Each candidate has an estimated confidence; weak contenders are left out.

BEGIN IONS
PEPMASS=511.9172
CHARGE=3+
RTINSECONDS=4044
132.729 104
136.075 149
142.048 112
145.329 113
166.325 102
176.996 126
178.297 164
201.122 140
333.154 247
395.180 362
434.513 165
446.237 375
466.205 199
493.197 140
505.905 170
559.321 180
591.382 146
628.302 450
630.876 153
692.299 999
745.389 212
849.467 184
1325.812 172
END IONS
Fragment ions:
mz,ion
333.154,b2
395.180,y7^2
446.237,b3
466.205,y4
505.905,prec-18^3
559.321,b4
628.302,y6-64
692.299,y6
745.389,b6
Candidates, best first:
- [Carbamidomethyl]-FQLLEGPPESM[Oxidation]GR [75%]
Measured neutral mass: 1532.730 Da

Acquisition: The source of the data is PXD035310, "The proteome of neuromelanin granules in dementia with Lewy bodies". Derived from Homo sapiens. The digest was prepared with trypsin. MS instrument: Orbitrap Fusion Lumos | fragmentation: HCD.